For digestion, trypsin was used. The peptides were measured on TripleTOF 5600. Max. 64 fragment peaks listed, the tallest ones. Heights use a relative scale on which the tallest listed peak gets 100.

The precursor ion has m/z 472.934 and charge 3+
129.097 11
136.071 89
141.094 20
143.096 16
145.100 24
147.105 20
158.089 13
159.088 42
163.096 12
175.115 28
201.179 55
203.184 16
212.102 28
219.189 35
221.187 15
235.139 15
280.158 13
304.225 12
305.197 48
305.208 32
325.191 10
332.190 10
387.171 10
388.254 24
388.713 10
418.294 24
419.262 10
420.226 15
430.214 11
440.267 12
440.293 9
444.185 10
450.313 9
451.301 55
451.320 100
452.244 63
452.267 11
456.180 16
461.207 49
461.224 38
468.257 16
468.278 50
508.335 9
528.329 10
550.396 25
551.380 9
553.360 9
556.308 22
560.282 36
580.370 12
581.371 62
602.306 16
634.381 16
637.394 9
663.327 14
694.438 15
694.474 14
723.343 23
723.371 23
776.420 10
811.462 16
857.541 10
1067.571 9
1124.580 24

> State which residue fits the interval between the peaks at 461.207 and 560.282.
A difference of 99.075 is observed; it matches valine (V), residue mass 99.068.

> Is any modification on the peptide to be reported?
Yes. Modification list: an iTRAQ 8-plex tag on the N-terminus.

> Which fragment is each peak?
mz,ion
461.207,y5+
560.282,y6+
723.343,y7+
468.278,b1+
581.371,b2+
694.438,b3+
444.185,y5-NH3+
553.360,a2+

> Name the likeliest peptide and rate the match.
* [iTRAQ8plex]-YLIYVGGGDR: almost certain, 99%

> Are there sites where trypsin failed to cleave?
None present.

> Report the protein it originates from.
O-fucosyltransferase family protein (Ahy_B07g086834, A0A444YAL0), residues 264 to 273 (shared; other genes: 1).

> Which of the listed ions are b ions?
b1, b2 and b3.